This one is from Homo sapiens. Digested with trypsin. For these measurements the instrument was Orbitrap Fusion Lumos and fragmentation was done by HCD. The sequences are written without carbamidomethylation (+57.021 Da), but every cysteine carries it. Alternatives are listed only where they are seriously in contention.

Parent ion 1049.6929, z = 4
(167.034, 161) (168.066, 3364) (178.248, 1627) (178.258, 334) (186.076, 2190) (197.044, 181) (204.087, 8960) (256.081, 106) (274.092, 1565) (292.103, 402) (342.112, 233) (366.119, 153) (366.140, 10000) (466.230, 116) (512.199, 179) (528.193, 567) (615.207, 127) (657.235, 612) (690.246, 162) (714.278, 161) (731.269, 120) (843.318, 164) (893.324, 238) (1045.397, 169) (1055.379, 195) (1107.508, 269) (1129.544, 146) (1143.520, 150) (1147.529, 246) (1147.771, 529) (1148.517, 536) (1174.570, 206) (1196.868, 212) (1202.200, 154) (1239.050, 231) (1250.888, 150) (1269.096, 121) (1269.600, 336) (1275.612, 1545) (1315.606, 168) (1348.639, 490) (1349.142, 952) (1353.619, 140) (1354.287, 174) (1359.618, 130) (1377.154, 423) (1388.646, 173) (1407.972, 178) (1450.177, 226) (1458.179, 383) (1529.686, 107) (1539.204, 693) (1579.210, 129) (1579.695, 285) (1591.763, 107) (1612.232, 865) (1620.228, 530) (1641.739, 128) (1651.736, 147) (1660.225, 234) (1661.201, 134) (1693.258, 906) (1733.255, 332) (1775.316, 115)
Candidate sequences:
#1 LAGKPTHVNVSVVMAEVDGTCY carrying about 1849 Da of N-glycan of unsettled composition (confidence 90%)
Neutral mass: 4194.742 Da
Ions assigned: 366.140 HexHexNAc oxonium, 204.087 HexNAc oxonium, 168.066 HexNAc-2H2O oxonium, 186.076 HexNAc-H2O oxonium, 1275.612 Y1++, 1349.142 Y1+Fuc++ isotope, 1539.204 Y4++, 528.193 Hex2HexNAc oxonium, 1620.228 Y5++, 1348.639 Y1+Fuc++, 1377.154 Y2++, 1458.179 Y3++, 342.112 y2, 1450.177 Y2+Fuc++, 512.199 HexHexNAcFuc oxonium, 1045.397 y9, 843.318 y7, 714.278 y6, 615.207 y5